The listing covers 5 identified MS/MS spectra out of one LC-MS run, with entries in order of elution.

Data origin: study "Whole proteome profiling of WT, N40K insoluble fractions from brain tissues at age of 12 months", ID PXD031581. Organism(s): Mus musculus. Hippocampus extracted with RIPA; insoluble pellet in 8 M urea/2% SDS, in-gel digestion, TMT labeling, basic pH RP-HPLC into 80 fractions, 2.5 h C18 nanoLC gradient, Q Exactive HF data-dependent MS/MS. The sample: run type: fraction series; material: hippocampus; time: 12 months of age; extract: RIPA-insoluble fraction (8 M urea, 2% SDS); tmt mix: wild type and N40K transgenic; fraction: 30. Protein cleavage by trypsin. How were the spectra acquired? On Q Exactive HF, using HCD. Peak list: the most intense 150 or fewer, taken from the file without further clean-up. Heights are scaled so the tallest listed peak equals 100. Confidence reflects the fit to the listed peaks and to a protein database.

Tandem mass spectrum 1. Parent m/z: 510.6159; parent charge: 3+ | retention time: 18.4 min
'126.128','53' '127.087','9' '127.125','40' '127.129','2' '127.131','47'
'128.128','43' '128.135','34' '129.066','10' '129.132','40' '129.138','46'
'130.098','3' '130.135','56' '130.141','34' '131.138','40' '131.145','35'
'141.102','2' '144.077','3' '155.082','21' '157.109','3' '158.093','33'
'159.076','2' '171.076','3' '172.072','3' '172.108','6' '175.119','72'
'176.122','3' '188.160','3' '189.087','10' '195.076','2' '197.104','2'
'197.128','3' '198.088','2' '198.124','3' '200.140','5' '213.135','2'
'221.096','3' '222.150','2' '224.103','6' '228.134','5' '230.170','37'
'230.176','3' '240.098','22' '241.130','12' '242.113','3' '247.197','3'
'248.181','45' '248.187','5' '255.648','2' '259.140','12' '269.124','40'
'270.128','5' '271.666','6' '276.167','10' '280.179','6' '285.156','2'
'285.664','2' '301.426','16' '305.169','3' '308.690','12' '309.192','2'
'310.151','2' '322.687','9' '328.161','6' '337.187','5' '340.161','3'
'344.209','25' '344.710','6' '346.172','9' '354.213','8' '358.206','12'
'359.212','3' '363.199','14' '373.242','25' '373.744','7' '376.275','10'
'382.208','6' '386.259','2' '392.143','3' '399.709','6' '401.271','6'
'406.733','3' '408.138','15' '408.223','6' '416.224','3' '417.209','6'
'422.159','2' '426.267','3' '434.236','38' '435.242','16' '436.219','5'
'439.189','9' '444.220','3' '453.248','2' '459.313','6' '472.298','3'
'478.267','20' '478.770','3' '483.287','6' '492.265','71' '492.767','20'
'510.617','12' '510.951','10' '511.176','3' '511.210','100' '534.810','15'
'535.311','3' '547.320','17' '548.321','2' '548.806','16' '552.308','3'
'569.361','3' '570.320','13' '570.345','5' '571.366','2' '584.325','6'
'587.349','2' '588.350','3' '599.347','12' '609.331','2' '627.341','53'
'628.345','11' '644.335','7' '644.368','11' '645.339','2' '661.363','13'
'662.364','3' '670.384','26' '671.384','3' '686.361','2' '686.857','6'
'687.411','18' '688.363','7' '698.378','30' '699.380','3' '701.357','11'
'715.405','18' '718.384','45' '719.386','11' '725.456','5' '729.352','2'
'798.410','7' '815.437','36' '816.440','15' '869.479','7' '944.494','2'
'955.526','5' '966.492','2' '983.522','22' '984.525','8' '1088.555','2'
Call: (+229.16)-GRGSGAPGNLASTR, very high
Modifications: a TMT 6/10/11-plex tag on the N-terminus; Calculated mass: 1528.8273 Da; Error: -0.9 ppm
Labelled peaks:
y(1)	175.119
b(9)++	492.265
tag reporter	130.135
b(5)-NH3	627.341
tag reporter	126.128
tag reporter	127.131
tag reporter	129.138
y(7)	718.384
tag reporter	128.128
int(PGN)	269.124
tag reporter	127.125
tag reporter	129.132
tag reporter	131.138
y(4)	434.236
tag ion	230.170
y(8)	815.437
tag reporter	131.145
tag reporter	128.135
tag reporter	130.141
y(1)-NH3	158.093
b(6)-NH3	698.378
b(9)	983.522
int(PG)	155.082
b(9)++ isotope	492.767
a(6)	687.411
b(6)	715.405
y(5)	547.320
y(4) isotope	435.242
b(10)++	548.806
y(8) isotope	816.440
y(3)	363.199
y(6)	661.363
b(4)-NH3	570.320
y(2)-NH3	259.140
precursor+++	510.617
b(6)++	358.206
y(7) isotope	719.386
y(7)-NH3	701.357
b(5)	644.368
b(5)-NH3 isotope	628.345
y(2)	276.167
int(ST)	189.087
int(GA)	129.066
precursor+++ isotope	510.951
int(PG-CO)	127.087
b(5)++	322.687
y(3)-NH3	346.172
b(9) isotope	984.525
b(8)	869.479
y(6)-NH3	644.335
y(8)-NH3	798.410
b(3)-NH3	483.287
y(8)++	408.223
int(PGNL)	382.208
b(11)++	584.325
y(4)-NH3	417.209
y(8)-NH3++	399.709
int(NL)	228.134
int(NL-CO)	200.140
a(9)	955.526
int(PGN) isotope	270.128
b(6)-NH3 isotope	699.380
int(GN)	172.072
y(1) isotope	176.122
int(GN-CO)	144.077
y(1)-H2O	157.109
int(ST-H2O)	171.076
b(2)-NH3	426.267
b(7)++	406.733
y(4)-H2O	416.224
y(6) isotope	662.364
int(APGN)	340.161
b(4)-NH3++	285.664
y(6)-NH3 isotope	645.339
y(5) isotope	548.321
b(9)-NH3	966.492
int(PGNLA)	453.248
tag reporter	127.129
b(2)++	222.150
int(GNL)	285.156
int(AS)	159.076
b(4)	587.349

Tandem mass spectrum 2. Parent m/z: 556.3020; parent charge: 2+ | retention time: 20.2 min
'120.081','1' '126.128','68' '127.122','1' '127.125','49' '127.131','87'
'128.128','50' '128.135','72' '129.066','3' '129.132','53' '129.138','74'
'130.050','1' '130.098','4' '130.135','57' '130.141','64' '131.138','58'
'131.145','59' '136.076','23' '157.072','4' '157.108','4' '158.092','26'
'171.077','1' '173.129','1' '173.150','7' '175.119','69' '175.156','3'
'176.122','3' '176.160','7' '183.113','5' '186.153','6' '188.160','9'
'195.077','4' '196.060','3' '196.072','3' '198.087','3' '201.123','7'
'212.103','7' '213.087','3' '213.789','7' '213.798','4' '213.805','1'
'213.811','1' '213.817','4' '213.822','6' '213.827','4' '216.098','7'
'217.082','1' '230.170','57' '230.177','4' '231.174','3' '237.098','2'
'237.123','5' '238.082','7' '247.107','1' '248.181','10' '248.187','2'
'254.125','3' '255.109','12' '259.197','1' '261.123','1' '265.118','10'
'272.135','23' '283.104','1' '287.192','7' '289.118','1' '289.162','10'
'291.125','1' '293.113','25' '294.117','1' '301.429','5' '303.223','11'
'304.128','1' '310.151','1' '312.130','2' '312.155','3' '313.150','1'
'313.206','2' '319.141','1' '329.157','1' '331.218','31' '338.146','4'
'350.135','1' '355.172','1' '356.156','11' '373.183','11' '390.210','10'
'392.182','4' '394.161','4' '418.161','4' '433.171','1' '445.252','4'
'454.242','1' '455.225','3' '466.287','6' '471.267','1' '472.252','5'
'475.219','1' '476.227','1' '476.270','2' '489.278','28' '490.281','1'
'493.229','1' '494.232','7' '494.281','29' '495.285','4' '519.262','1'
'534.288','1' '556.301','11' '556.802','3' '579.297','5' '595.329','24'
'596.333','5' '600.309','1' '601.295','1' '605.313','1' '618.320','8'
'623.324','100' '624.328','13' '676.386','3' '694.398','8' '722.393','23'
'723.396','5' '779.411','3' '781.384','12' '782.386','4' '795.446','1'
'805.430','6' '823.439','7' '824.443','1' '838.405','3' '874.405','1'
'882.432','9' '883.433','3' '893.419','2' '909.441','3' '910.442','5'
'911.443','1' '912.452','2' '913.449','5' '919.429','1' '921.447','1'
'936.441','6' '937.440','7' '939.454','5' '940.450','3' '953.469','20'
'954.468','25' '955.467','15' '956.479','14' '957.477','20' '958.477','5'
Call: (+229.16)-TYEVTNR, very high
Modifications: a TMT 6/10/11-plex tag on the N-terminus; Calculated mass: 1110.5872 Da; Error: +2.0 ppm
Labelled peaks:
b(3)	623.324
tag reporter	127.131
tag reporter	129.138
tag reporter	128.135
y(1)	175.119
tag reporter	126.128
tag reporter	130.141
tag reporter	131.145
tag reporter	131.138
tag ion	230.170
tag reporter	130.135
tag reporter	129.132
tag reporter	128.128
tag reporter	127.125
b(1)	331.218
b(2)	494.281
y(4)	489.278
y(1)-NH3	158.092
int(YE)	293.113
a(3)	595.329
y(2)-NH3	272.135
imm(Y)	136.076
b(4)	722.393
b(3) isotope	624.328
y(6)	781.384
a(1)	303.223
y(3)-NH3	373.183
precursor++	556.301
y(2)	289.162
y(3)	390.210
int(YE-CO)	265.118
a(4)	694.398
y(5)	618.320
int(TN)	216.098
b(5)	823.439
int(VT)	201.123
b(5)-H2O	805.430
a(2)	466.287
y(4)-NH3	472.252
b(4) isotope	723.396
a(3) isotope	596.333
int(VT-H2O)	183.113
int(YEV)	392.182
y(6) isotope	782.386
b(2) isotope	495.285
y(1)-H2O	157.108
precursor++ isotope	556.802
y(1) isotope	176.122
tag ion isotope	231.174
int(TN-H2O)	198.087
b(2)-H2O	476.270
y(4) isotope	490.281
int(YEVT)	493.229
tag reporter	127.122
int(VT-CO)	173.129
b(3)-H2O	605.313
y(5)-H2O	600.309
a(5)	795.446
b(5) isotope	824.443
y(5)-NH3	601.295
y(4)-H2O	471.267
int(YE) isotope	294.117

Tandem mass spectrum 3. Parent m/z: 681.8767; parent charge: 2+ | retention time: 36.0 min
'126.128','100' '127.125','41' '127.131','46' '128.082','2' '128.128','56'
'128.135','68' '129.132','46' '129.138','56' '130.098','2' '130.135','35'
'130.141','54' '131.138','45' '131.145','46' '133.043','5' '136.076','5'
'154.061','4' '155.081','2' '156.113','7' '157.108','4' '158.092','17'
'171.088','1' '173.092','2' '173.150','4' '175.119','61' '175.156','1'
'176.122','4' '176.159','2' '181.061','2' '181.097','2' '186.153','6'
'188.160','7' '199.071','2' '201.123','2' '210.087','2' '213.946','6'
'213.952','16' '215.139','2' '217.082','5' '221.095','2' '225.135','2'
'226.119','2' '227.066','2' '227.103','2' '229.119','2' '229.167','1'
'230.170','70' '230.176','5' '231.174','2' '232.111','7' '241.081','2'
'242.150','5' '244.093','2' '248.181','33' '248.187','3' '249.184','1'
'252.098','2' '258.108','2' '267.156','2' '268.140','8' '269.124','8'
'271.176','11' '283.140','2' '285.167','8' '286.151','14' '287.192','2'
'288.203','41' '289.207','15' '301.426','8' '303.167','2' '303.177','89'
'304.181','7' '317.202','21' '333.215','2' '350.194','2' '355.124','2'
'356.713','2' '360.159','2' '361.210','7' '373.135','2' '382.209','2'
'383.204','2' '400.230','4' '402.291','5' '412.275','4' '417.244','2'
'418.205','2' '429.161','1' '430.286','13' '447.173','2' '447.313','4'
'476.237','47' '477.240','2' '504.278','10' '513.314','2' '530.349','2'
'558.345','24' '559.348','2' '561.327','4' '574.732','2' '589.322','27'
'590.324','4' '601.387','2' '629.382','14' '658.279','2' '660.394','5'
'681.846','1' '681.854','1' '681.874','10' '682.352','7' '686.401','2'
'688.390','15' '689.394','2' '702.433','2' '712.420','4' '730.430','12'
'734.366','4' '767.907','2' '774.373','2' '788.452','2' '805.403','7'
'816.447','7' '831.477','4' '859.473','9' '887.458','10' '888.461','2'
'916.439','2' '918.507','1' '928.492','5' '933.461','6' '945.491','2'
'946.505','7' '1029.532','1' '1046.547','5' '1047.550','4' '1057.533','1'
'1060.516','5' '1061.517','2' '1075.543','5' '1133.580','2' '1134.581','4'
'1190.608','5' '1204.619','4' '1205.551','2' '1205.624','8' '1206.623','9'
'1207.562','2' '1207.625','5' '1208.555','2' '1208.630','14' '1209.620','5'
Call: (+229.16)-SLQATESELR, very high
Modifications: a TMT 6/10/11-plex tag on the N-terminus; Calculated mass: 1361.7353 Da; Error: +2.6 ppm
Labelled peaks:
tag reporter	126.128
tag ion	230.170
tag reporter	128.135
y(1)	175.119
tag reporter	128.128
tag reporter	129.138
tag reporter	130.141
tag reporter	127.131
tag reporter	129.132
tag reporter	131.145
tag reporter	131.138
tag reporter	127.125
y(2)	288.203
tag reporter	130.135
b(3)	558.345
b(1)	317.202
y(1)-NH3	158.092
y(2) isotope	289.207
b(4)	629.382
b(2)	430.286
b(5)	730.430
y(2)-NH3	271.176
precursor++	681.874
y(4)	504.278
b(6)	859.473
b(7)	946.505
y(7)	805.403
y(8)	933.461
y(9)	1046.547
a(2)	402.291
b(7)-H2O	928.492
b(8)	1075.543
b(5)-H2O	712.420
y(1) isotope	176.122
y(1)-H2O	157.108
a(6)	831.477
a(8)	1047.550
b(2)-H2O	412.275
y(6)	734.366
b(3) isotope	559.348
y(8)-NH3	916.439
tag ion isotope	231.174
int(TESE)	447.173
y(3)	417.244
a(3)	530.349
a(4)	601.387
a(5)	702.433
a(7)	918.507
b(8)-H2O	1057.533
Probable second peptide in the scan: (+229.16)-MDLVQEDQR (2+, m/z 681.85): y(2) 303.177, y(3) 418.205, b(2) 476.237, b(3) 589.322, b(4) 688.390, y(6) 774.373, b(5) 816.447, y(7) 887.458, b(6) 945.491, b(7) 1060.516

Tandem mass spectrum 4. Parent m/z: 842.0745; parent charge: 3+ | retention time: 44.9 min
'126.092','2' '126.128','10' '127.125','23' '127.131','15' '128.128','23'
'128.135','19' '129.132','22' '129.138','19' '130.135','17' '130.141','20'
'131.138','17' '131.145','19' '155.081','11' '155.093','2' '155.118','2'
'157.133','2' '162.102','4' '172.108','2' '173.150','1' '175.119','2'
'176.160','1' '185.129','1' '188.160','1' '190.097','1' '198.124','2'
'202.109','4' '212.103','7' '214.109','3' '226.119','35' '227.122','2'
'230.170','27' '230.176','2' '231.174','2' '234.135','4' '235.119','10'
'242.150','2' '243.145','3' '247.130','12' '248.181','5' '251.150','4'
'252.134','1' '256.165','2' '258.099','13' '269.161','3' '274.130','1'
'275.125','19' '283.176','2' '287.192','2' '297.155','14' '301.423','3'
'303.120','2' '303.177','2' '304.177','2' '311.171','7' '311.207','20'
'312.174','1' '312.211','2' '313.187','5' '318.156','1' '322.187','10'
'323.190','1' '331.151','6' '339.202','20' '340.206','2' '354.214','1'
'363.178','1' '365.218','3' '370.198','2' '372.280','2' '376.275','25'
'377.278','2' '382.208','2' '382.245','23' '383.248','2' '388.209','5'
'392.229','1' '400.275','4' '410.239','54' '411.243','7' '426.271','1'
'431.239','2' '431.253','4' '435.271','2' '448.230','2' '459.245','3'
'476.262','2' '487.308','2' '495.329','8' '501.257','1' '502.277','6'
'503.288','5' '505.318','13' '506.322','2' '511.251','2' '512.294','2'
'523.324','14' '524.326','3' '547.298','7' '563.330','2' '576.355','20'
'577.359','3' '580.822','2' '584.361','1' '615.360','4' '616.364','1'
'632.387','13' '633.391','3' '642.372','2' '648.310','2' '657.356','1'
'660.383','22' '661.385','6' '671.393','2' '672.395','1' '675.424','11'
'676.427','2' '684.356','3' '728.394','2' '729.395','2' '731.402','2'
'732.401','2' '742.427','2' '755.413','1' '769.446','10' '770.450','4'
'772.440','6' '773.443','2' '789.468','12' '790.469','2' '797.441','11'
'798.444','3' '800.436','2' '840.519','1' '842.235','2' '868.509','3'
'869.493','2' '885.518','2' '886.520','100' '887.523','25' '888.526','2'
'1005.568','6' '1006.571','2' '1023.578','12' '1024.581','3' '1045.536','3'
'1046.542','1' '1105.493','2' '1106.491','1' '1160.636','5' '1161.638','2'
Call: (+229.16)-GLPSSASDM(+15.99)SLQTEEQWEAGR, high
Modifications: a TMT 6/10/11-plex tag on the N-terminus and oxidation on M9; Calculated mass: 2523.1750 Da; Error: +10.5 ppm
Labelled peaks:
tag ion	230.170
tag reporter	127.125
tag reporter	128.128
tag reporter	129.132
tag reporter	130.141
tag reporter	128.135
tag reporter	131.145
tag reporter	129.138
tag reporter	130.135
tag reporter	131.138
tag reporter	127.131
tag reporter	126.128
b(2)	400.275
a(2)	372.280
y(3)	303.177
b(1)	287.192
b(6)	742.427
tag ion isotope	231.174
b(5)	671.393
y(9)	1105.493
y(1)	175.119
y(9) isotope	1106.491
b(4)	584.361
b(5) isotope	672.395

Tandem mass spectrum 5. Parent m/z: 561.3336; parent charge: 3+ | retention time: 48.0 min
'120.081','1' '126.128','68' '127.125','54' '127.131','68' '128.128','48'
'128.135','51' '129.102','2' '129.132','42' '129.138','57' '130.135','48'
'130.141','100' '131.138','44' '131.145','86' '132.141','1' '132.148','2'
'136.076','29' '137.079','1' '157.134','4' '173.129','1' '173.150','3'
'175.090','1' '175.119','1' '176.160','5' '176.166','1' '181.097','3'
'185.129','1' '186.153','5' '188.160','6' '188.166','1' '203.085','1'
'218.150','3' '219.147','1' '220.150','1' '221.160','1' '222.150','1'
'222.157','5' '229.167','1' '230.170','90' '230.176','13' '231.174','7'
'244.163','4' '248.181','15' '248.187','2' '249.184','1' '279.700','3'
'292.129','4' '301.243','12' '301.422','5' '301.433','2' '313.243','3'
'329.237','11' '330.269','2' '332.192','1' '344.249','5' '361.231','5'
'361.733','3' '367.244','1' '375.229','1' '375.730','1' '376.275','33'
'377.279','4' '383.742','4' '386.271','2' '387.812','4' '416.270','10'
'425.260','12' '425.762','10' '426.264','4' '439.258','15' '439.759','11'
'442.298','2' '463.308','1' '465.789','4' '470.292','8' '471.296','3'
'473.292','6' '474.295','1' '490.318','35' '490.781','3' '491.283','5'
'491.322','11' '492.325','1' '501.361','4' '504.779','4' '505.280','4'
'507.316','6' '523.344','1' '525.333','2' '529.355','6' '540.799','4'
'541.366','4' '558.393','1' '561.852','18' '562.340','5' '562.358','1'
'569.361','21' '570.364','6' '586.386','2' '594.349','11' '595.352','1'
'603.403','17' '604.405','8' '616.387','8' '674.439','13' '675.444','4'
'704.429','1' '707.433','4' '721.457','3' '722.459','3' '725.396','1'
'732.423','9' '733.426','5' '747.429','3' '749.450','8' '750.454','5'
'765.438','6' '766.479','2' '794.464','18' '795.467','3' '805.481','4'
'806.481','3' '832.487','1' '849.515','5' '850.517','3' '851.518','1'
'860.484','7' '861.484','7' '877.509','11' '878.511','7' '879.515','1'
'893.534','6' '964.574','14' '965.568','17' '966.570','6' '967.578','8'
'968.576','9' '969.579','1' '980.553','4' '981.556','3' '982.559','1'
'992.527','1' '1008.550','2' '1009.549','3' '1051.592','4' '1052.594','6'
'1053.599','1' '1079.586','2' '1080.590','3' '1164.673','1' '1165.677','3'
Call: (+229.16)-RTVYQMALNK(+229.16), very high
Modifications: a TMT 6/10/11-plex tag on the N-terminus and a TMT 6/10/11-plex tag on K10; Calculated mass: 1680.9751 Da; Error: +2.3 ppm
Labelled peaks:
tag reporter	130.141
tag ion	230.170
tag reporter	131.145
tag reporter	127.131
tag reporter	126.128
tag reporter	129.138
tag reporter	127.125
tag reporter	128.135
tag reporter	128.128
tag reporter	130.135
tag reporter	131.138
tag reporter	129.132
y(2)	490.318
y(1)	376.275
imm(Y)	136.076
b(3)-NH3	569.361
y(3)	603.403
b(5)++	439.258
y(4)	674.439
b(5)	877.509
b(5)++ isotope	439.759
y(2) isotope	491.322
b(4)-NH3	732.423
y(3) isotope	604.405
b(2)-NH3	470.292
b(4)	749.450
tag ion isotope	231.174
b(5)-NH3	860.484
b(5)-NH3 isotope	861.484
b(5) isotope	878.511
y(2)-NH3	473.292
b(3)-NH3 isotope	570.364
a(7) isotope	1052.594
a(5)	849.515
b(4)-NH3 isotope	733.426
b(4) isotope	750.454
a(7)	1051.592
b(6)++	504.779
y(1) isotope	377.279
b(6)++ isotope	505.280
a(6)	980.553
y(4) isotope	675.444
y(5)	805.481
b(2)++	244.163
y(5) isotope	806.481
a(6) isotope	981.556
a(5) isotope	850.517
a(4)	721.457
a(4) isotope	722.459
b(2)-NH3 isotope	471.296
tag reporter isotope	132.148
b(1)	386.271
b(6)	1008.550
b(3)	586.386
b(7)	1079.586
y(2)-NH3 isotope	474.295
imm(Y) isotope	137.079
b(5) 2nd isotope	879.515
a(3)	558.393
b(4)++	375.229
a(6) 2nd isotope	982.559
a(7) 2nd isotope	1053.599
tag reporter isotope	132.141
a(5) 2nd isotope	851.518
y(2) 2nd isotope	492.325